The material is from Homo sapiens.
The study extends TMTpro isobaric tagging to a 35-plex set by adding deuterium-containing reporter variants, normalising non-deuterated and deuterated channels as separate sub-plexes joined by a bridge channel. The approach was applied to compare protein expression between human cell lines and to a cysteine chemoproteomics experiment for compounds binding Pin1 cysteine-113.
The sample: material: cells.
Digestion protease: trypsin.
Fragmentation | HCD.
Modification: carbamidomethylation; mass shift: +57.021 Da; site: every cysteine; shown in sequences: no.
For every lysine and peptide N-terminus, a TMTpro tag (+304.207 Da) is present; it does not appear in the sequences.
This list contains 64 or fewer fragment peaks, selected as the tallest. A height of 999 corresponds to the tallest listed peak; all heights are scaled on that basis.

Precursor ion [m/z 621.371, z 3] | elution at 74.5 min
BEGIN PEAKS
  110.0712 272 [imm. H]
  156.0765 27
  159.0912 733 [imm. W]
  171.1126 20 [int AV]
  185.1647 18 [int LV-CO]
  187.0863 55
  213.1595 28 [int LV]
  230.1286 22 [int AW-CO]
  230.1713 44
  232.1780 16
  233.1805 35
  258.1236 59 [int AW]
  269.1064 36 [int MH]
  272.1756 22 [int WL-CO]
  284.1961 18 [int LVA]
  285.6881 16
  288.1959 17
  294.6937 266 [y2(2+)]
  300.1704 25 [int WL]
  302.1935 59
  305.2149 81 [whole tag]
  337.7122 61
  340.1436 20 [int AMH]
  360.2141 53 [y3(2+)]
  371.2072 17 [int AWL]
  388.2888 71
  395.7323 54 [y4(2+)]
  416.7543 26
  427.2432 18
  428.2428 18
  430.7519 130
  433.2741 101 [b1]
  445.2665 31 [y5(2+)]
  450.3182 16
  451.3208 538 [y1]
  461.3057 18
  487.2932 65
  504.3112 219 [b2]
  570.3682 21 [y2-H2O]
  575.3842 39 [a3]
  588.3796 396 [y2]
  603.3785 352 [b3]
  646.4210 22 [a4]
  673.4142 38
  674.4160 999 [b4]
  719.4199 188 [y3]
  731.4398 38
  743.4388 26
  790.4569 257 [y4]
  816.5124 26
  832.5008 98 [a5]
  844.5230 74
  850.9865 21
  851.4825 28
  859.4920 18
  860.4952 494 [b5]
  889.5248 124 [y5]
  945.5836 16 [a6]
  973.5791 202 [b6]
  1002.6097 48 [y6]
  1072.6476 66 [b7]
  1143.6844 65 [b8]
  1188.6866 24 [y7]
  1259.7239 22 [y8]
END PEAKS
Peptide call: QAVAWLVAMHK [very strong]
Formula: C74[13C]14H142N18[15N]4O19S | Monoisotopic mass: 1861.0893 Da | Bond coverage: 10 of 10 | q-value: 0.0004 | Protein: Zinc finger FYVE domain-containing protein 21 (ZFYVE21, Q9BQ24) | Position in protein: 213-223 | Protein's organism: Homo sapiens | Precursor neutral mass: 1861.091 Da | Residues whose order the peaks leave open: none